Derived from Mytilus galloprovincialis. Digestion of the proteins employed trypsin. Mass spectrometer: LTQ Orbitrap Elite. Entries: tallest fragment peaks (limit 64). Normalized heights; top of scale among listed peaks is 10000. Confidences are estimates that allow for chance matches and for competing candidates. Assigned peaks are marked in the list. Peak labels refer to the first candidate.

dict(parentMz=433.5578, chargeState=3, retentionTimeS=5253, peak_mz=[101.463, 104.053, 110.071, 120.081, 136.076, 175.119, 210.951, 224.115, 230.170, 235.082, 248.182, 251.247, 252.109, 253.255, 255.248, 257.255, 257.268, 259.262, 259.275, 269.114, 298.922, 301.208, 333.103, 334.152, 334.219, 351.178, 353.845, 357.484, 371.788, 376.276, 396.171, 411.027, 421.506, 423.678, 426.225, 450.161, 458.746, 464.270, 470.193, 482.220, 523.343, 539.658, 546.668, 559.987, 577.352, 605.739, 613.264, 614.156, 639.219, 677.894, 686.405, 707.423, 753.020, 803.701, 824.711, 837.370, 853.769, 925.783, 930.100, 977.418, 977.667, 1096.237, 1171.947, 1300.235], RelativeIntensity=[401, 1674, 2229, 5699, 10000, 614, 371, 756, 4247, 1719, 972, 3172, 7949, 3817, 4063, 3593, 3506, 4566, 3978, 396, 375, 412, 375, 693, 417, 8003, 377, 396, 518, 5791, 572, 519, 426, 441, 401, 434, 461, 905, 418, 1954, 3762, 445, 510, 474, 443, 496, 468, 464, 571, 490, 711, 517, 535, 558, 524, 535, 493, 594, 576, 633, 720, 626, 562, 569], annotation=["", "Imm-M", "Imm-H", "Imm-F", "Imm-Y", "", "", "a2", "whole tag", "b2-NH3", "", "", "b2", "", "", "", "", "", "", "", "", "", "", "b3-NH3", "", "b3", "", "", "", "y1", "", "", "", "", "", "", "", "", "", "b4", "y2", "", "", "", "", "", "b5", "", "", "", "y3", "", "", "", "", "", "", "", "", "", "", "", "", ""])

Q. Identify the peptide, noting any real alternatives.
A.
#1 NHVMMYFK(tmt) (0.99)

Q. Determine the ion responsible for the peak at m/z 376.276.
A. m/z 376.276 = y1; the last residue (K), charge 1+.

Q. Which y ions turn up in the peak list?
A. y1, y2 and y3.